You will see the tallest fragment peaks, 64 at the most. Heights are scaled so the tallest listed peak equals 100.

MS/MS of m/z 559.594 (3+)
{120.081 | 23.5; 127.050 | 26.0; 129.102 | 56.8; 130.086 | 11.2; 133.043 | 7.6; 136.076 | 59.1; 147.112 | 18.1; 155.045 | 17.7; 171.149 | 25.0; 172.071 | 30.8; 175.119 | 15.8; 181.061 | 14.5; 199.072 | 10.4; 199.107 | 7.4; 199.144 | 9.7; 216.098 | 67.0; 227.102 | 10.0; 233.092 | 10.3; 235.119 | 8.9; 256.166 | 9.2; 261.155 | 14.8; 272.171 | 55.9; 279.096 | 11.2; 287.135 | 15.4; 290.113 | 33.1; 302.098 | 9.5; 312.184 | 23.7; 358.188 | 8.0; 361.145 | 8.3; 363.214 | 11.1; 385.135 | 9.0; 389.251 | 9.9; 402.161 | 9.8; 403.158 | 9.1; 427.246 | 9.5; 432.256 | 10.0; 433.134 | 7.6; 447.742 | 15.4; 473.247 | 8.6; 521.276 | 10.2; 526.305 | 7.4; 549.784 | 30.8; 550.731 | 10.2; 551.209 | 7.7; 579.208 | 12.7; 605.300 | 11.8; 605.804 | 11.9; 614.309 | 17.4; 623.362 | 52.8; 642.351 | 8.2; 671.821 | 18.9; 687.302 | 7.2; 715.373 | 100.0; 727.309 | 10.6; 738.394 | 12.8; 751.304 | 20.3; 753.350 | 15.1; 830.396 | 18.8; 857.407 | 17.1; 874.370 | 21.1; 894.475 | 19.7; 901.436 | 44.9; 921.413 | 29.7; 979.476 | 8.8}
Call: GNYDEGFGVDPHKNK - firm
PTMs: none | Explained intensity: 43% | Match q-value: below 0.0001
Fragment matches:
{120.081 | 23.5 <imm F>; 127.050 | 26.0 <none>; 129.102 | 56.8 <y1-H2O>; 130.086 | 11.2 <y1-NH3>; 133.043 | 7.6 <none>; 136.076 | 59.1 <imm Y>; 147.112 | 18.1 <y1>; 155.045 | 17.7 <b2-NH3>; 171.149 | 25.0 <none>; 172.071 | 30.8 <b2>; 175.119 | 15.8 <none>; 181.061 | 14.5 <none>; 199.072 | 10.4 <none>; 199.107 | 7.4 <none>; 199.144 | 9.7 <none>; 216.098 | 67.0 <none>; 227.102 | 10.0 <none>; 233.092 | 10.3 <none>; 235.119 | 8.9 <none>; 256.166 | 9.2 <none>; 261.155 | 14.8 <y2>; 272.171 | 55.9 <none>; 279.096 | 11.2 <none>; 287.135 | 15.4 <none>; 290.113 | 33.1 <none>; 302.098 | 9.5 <int. DEG>; 312.184 | 23.7 <y5++>; 358.188 | 8.0 <none>; 361.145 | 8.3 <none>; 363.214 | 11.1 <int. PHK>; 385.135 | 9.0 <none>; 389.251 | 9.9 <y3>; 402.161 | 9.8 <none>; 403.158 | 9.1 <none>; 427.246 | 9.5 <none>; 432.256 | 10.0 <none>; 433.134 | 7.6 <b4-NH3>; 447.742 | 15.4 <y8++>; 473.247 | 8.6 <none>; 521.276 | 10.2 <y9++>; 526.305 | 7.4 <y4>; 549.784 | 30.8 <y10++>; 550.731 | 10.2 <none>; 551.209 | 7.7 <a5>; 579.208 | 12.7 <b5>; 605.300 | 11.8 <y11-H2O++>; 605.804 | 11.9 <y11-H2O++ M+1>; 614.309 | 17.4 <y11++>; 623.362 | 52.8 <y5>; 642.351 | 8.2 <none>; 671.821 | 18.9 <y12++>; 687.302 | 7.2 <none>; 715.373 | 100.0 <none>; 727.309 | 10.6 <none>; 738.394 | 12.8 <y6>; 751.304 | 20.3 <none>; 753.350 | 15.1 <y13++>; 830.396 | 18.8 <none>; 857.407 | 17.1 <none>; 874.370 | 21.1 <none>; 894.475 | 19.7 <y8>; 901.436 | 44.9 <none>; 921.413 | 29.7 <none>; 979.476 | 8.8 <none>}
Further peaks fit a co-eluting peptide: SQADPADSIGR (2+), giving 175.119 = y1 | 216.098 = b2 | 287.135 = b3 | 402.161 = b4 | 432.256 = y4 | 715.373 = y7 | 830.396 = y8 | 901.436 = y9

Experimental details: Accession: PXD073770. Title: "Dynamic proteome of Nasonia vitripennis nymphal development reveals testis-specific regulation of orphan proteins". Biological source: Nasonia vitripennis. The digesting enzyme was trypsin. Note that the instrument was Q Exactive HF.